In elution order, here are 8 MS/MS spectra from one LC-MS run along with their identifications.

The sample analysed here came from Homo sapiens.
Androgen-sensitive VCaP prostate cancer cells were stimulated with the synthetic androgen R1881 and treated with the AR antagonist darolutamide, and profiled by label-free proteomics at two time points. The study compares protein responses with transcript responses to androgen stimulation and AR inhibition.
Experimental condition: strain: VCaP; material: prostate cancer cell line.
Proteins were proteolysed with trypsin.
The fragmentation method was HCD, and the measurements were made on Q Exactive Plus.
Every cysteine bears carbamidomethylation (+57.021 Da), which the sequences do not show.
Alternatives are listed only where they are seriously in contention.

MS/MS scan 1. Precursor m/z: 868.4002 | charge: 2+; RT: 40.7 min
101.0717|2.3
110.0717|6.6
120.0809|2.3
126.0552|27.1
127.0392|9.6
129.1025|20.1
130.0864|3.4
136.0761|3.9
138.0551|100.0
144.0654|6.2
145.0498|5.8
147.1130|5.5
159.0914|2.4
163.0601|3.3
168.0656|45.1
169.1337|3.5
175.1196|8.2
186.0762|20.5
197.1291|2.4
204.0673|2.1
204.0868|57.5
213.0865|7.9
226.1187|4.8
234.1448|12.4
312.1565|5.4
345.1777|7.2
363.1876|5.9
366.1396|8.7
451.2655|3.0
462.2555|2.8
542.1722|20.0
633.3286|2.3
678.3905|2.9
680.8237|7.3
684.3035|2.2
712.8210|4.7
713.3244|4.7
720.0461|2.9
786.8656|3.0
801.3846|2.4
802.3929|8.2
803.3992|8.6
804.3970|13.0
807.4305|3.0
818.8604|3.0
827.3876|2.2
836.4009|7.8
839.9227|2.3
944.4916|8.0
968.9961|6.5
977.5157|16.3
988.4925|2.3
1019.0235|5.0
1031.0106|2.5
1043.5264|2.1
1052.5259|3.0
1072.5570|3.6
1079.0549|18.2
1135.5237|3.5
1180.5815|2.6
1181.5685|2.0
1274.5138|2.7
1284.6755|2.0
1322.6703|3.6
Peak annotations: [(101.07, "imm(Q)"), (129.10, "y1-H2O+"), (130.09, "y1-NH3+"), (147.11, "y1+"), (169.13, "a2+"), (197.13, "b2+"), (234.14, "y2+"), (312.16, "b3+"), (345.18, "y3-H2O+"), (363.19, "y3+"), (462.26, "y4+"), (680.82, "y12-CH4SO++"), (684.30, "b6+"), (712.82, "y12++"), (713.32, "y12++ 13C"), (786.87, "y14-CH4SO++"), (818.86, "y14++"), (836.40, "precursor-CH4SO++"), (988.49, "y9-CH4SO+"), (1135.52, "y10-CH4SO+")]
Rank 1: VPDPQM(ox)SM(ox)ENLVESK, 90%
Mods: oxidation on M6 and oxidation on M8
Calculated monoisotopic mass: 1734.7804 Da
Protein match: Phosphatidylinositol 3-kinase catalytic subunit type 3 (PIK3C3, Q8NEB9)

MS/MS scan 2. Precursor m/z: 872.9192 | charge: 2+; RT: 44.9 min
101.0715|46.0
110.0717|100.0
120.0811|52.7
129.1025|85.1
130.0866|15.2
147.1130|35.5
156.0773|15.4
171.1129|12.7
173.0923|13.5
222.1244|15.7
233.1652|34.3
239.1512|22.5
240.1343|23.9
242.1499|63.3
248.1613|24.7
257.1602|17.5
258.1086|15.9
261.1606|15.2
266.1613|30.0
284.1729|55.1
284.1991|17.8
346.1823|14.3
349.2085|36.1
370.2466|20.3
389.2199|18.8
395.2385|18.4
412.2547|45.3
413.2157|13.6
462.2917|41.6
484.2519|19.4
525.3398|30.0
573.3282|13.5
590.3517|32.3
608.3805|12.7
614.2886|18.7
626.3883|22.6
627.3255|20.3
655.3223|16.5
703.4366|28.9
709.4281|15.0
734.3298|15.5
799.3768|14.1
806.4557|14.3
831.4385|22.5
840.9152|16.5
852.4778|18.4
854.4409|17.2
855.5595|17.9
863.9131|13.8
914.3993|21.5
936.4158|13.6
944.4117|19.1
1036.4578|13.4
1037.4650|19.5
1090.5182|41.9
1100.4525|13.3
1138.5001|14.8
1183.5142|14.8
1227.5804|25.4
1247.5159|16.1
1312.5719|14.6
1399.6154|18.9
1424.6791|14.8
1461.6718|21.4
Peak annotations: [(101.07, "imm(Q)"), (110.07, "imm(H)"), (120.08, "imm(F)"), (129.10, "y1-H2O+"), (130.09, "y1-NH3+"), (147.11, "y1+"), (233.17, "a2+"), (261.16, "b2+"), (266.16, "y2-H2O+"), (284.17, "y2+"), (389.22, "b3+"), (413.22, "y3+"), (484.25, "y4+"), (614.29, "y11++"), (627.33, "a5+"), (655.32, "b5+"), (734.33, "y13-NH3++"), (799.38, "b7+"), (831.44, "y7+"), (863.91, "precursor-H2O++"), (914.40, "b8+"), (1090.52, "y10+"), (1227.58, "y11+"), (1461.67, "b13+")]
Rank 1: FLQEHGSDSFLAEHK, 99%
Mods: none
Calculated monoisotopic mass: 1743.8216 Da
Protein match: Peptidyl-prolyl cis-trans isomerase FKBP3 (FKBP3, Q00688)
Likely also present: AAGFSSSTTSTSWEGNR [z=2] - y3+ 346.18, y8+ 936.42, y9+ 1037.47, y12+ 1312.57, y13+ 1399.62

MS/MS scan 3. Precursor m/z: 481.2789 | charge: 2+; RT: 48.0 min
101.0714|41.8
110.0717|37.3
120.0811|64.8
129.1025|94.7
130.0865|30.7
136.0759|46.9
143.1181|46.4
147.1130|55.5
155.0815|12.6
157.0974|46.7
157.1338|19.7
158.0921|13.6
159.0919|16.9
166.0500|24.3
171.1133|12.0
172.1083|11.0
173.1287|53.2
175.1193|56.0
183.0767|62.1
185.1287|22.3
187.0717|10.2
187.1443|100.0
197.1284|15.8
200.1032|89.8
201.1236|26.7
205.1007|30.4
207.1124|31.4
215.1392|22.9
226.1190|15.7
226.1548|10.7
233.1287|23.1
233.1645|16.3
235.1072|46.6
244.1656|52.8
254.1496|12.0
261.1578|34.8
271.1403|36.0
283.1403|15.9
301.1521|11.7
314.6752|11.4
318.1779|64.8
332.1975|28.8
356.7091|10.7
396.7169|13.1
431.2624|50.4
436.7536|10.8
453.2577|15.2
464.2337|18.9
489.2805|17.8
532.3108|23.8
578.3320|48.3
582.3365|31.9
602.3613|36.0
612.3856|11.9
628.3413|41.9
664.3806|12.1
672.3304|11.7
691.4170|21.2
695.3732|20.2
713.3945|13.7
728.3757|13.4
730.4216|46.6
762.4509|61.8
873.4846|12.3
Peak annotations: [(101.07, "imm(Q)"), (120.08, "imm(F)"), (129.10, "y1-H2O+"), (130.09, "y1-NH3+"), (147.11, "y1+"), (172.11, "a2+"), (183.08, "b2-NH3+"), (200.10, "b2+"), (261.16, "y2+"), (271.14, "b3+"), (301.15, "y3-NH3+"), (318.18, "y3+"), (332.20, "internal AIF"), (431.26, "y4+"), (578.33, "y5+"), (691.42, "y6+"), (762.45, "y7+"), (873.48, "y8-NH3+")]
Rank 1: AQAIFLGNK, 99%
Mods: none
Calculated monoisotopic mass: 960.5393 Da
Protein match: Nucleolus and neural progenitor protein (NEPRO, Q6NW34)

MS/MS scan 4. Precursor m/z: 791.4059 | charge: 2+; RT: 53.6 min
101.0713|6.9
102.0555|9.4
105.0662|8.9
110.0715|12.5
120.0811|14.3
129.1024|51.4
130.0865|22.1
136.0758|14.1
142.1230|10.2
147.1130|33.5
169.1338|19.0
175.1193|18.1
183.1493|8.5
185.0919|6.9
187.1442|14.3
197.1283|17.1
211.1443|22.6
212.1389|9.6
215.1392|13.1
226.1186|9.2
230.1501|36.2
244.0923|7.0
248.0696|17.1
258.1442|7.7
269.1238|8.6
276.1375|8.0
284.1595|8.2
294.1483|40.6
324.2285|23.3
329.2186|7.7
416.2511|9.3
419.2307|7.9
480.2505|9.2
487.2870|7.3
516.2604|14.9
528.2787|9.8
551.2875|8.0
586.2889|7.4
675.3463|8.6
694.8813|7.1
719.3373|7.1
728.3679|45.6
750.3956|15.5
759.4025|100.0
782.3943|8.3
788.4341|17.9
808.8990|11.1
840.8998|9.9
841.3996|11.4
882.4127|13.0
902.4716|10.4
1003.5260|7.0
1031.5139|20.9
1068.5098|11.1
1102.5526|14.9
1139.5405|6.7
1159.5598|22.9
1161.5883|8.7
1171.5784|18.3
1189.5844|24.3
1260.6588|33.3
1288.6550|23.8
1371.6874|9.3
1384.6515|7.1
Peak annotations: [(102.06, "a1+"), (120.08, "imm(F)"), (129.10, "y1-H2O+"), (130.09, "y1-NH3+"), (147.11, "y1+"), (230.15, "y2-CH4SO+"), (258.14, "internal ASV"), (269.12, "b2-NH3+"), (276.14, "y2-H2O+"), (294.15, "y2+"), (329.22, "y3-CH4SO+"), (416.25, "y4-CH4SO+"), (480.25, "y4+"), (487.29, "y5-CH4SO+"), (516.26, "b8++"), (528.28, "b4+"), (551.29, "y5+"), (586.29, "b10-H2O++"), (675.35, "b5+"), (759.40, "precursor-CH4SO++"), (782.39, "precursor-H2O++"), (788.43, "b6+"), (902.47, "b7+"), (1003.53, "a8+"), (1031.51, "b8+"), (1102.55, "b9+"), (1161.59, "a10+"), (1171.58, "b10-H2O+"), (1189.58, "b10+"), (1260.66, "a11+"), (1288.66, "b11+"), (1371.69, "b12-CH4SO+")]
Rank 1: ERIEFLNEASVM(ox)K, 98%
Mods: oxidation on M12
Calculated monoisotopic mass: 1580.7868 Da

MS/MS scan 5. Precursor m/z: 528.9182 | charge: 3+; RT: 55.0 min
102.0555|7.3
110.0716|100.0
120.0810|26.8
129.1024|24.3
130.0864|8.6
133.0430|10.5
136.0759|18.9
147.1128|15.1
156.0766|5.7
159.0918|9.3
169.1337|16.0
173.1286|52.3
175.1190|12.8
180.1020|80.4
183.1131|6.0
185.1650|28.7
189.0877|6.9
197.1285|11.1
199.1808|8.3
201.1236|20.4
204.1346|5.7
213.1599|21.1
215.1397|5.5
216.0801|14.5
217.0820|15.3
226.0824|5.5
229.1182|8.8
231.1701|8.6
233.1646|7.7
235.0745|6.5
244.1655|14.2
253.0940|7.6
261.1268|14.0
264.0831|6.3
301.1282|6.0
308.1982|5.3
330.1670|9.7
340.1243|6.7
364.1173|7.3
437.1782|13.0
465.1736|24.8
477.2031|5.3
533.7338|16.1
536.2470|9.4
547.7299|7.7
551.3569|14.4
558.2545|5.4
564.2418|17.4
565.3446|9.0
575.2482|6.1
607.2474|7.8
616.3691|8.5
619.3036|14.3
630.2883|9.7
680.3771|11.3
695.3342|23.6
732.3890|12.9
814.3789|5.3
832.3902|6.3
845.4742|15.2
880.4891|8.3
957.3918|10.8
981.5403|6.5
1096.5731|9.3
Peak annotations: [(102.06, "imm(E)"), (110.07, "imm(H)"), (136.08, "imm(Y)"), (197.13, "b2-CH4SO+"), (213.16, "y2-H2O+"), (231.17, "y2+"), (261.13, "b2+"), (330.17, "internal SEL"), (364.12, "internal M(ox)SE"), (465.17, "internal HPDD"), (477.20, "b4+"), (564.24, "internal PDDHV"), (619.30, "y10++"), (695.33, "y6+"), (814.38, "y7-H2O+"), (832.39, "y7+")]
Rank 1: LM(ox)SELYHPDDHVL, 99%
Mods: oxidation on M2
Calculated monoisotopic mass: 1583.7290 Da
Protein match: Translation initiation factor eIF2B subunit beta (EIF2B2, P49770)

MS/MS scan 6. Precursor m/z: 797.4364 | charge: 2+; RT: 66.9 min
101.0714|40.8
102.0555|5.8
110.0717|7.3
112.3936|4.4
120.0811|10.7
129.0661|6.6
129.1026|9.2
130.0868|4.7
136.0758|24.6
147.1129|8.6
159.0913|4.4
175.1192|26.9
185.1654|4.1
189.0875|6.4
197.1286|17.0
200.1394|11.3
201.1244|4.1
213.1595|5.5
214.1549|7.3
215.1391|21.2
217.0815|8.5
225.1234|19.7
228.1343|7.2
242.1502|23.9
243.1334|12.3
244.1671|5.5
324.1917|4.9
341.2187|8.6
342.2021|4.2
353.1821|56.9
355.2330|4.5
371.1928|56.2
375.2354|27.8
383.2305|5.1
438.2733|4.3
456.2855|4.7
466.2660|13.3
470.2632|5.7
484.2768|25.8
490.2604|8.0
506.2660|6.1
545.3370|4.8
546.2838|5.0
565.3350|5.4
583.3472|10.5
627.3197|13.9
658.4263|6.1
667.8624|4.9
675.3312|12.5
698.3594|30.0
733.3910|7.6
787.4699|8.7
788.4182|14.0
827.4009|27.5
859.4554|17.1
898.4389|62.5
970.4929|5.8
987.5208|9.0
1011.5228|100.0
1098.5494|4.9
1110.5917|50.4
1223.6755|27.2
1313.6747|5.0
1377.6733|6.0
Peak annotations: [(101.07, "imm(Q)"), (102.06, "a1+"), (110.07, "imm(H)"), (175.12, "y1+"), (185.17, "internal LV-CO"), (201.12, "internal SL"), (213.16, "internal LV"), (214.15, "internal LQ-CO"), (215.14, "a2+"), (225.12, "b2-H2O+"), (242.15, "internal LQ"), (243.13, "b2+"), (341.22, "internal QLV"), (353.18, "b3-H2O+"), (355.23, "internal LQL"), (371.19, "b3+"), (375.24, "y3+"), (456.29, "a4+"), (466.27, "b4-H2O+"), (484.28, "b4+"), (490.26, "y4+"), (506.27, "y9++"), (565.34, "b5-H2O+"), (583.35, "b5+"), (627.32, "y5+"), (667.86, "y12-NH3++"), (698.36, "y6+"), (827.40, "y7+"), (898.44, "y8+"), (1011.52, "y9+"), (1110.59, "y10+"), (1223.68, "y11+")]
Rank 1: ELQLVLAEAHDSLR, 99%
Mods: none
Calculated monoisotopic mass: 1592.8522 Da
Protein match: Microtubule cross-linking factor 2 (MTCL2, O94964)

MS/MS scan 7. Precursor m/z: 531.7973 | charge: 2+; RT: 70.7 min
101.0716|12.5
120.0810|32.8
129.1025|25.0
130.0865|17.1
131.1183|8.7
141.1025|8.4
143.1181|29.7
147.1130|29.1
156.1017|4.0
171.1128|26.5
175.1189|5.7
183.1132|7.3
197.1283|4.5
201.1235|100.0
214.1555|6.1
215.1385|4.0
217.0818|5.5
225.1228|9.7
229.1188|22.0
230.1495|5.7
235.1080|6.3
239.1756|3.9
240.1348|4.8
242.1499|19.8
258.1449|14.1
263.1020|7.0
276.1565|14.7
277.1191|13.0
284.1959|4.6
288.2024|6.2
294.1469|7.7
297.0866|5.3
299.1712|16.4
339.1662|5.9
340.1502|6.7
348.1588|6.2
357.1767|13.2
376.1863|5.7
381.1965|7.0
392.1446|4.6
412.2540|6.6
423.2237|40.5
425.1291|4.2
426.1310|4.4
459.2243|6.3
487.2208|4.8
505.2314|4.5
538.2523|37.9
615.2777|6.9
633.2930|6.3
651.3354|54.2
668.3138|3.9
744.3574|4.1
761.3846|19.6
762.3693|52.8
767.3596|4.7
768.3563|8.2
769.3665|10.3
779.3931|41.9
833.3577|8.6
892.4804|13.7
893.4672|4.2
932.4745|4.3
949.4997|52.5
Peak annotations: [(101.07, "imm(Q)"), (120.08, "imm(F)"), (129.10, "y1-H2O+"), (130.09, "y1-NH3+"), (143.12, "a2+"), (147.11, "y1+"), (171.11, "b2+"), (201.12, "internal LD-CO"), (214.16, "internal IQ-CO"), (229.12, "internal LD"), (235.11, "internal DF-CO"), (242.15, "internal IQ"), (258.14, "y2-H2O+"), (263.10, "internal DF"), (276.16, "y2+"), (277.12, "internal FE"), (284.20, "b3+"), (299.17, "internal GIQ"), (357.18, "internal QLD"), (376.19, "internal LDF"), (381.20, "y6-H2O++"), (392.14, "internal DFE"), (412.25, "b4+"), (423.22, "y3+"), (505.23, "internal LDFE"), (538.25, "y4+"), (651.34, "y5+"), (761.38, "y6-H2O+"), (762.37, "y6-NH3+"), (779.39, "y6+"), (892.48, "y7+"), (932.47, "y8-NH3+"), (949.50, "y8+")]
Rank 1: LGIQLDFEK, 99%
Mods: none
Calculated monoisotopic mass: 1061.5757 Da
Protein match: Structural maintenance of chromosomes protein 1A (SMC1A, Q14683)

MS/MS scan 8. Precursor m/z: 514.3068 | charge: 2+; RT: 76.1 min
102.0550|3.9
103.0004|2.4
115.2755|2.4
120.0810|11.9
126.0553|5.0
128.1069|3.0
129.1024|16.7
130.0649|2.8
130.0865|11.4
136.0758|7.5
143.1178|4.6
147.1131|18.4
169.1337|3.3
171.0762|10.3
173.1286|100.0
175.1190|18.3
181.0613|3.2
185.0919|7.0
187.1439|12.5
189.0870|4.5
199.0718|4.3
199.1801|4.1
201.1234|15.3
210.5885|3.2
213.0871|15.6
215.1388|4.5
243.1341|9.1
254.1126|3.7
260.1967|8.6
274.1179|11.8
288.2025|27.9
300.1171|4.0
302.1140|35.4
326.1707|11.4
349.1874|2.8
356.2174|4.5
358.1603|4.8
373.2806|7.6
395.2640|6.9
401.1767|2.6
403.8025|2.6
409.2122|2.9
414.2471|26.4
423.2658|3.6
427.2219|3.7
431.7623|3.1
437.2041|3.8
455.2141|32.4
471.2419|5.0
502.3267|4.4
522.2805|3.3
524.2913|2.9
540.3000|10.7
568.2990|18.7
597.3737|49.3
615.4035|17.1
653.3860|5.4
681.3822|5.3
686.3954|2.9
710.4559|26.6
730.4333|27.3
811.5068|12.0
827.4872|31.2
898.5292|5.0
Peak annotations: [(102.06, "imm(E)"), (129.10, "y1-H2O+"), (130.09, "y1-NH3+"), (147.11, "y1+"), (173.13, "a2+"), (201.12, "b2+"), (260.20, "y2+"), (326.17, "internal LPD"), (356.22, "internal LEI"), (358.16, "internal DLE"), (373.28, "y3+"), (414.25, "y7++"), (455.21, "internal PDLE"), (471.24, "internal DLEI"), (502.33, "y4+"), (568.30, "internal PDLEI"), (615.40, "y5+"), (681.38, "internal PDLEIL"), (730.43, "y6+"), (827.49, "y7+")]
Rank 1: SLPDLEILK, 99%
Mods: none
Calculated monoisotopic mass: 1026.5961 Da
Protein match: F-box only protein 4 (FBXO4, Q9UKT5)